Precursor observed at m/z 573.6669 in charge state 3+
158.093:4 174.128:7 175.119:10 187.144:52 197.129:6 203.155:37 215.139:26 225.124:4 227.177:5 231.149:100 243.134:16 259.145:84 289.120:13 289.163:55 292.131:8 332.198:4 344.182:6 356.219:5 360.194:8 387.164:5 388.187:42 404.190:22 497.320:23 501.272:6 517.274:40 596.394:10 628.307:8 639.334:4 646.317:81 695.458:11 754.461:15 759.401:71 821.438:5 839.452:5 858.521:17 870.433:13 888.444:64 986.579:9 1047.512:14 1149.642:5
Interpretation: TLELLYQYVVPKPR
Reliability: almost certain, 99%
Formula: C82H131N19O21 | Share of listed intensity explained: 19% | Bond coverage: 9 of 13 | Species: Bombyx mori | Measured neutral mass: 1717.979 Da | Order not fixed by the main ion series: T1-L2, P11-P13
Fragment matches: 158.093 is y1-17; 175.119 is y1; 187.144 is a2; 197.129 is b2-18; 215.139 is b2; 344.182 is b3; 497.320 is y4; 596.394 is y5; 695.458 is y6; 858.521 is y7; 986.579 is y8; 1149.642 is y9

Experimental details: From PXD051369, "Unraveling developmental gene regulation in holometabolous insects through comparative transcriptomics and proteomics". The origin of the sample is Bombyx mori. Conditions of this sample: material: whole animal; time: egg, freshly laid (white); stage: egg. Proteins were cut into peptides with trypsin. Fragment spectra were generated by HCD and measured on Orbitrap Exploris 480.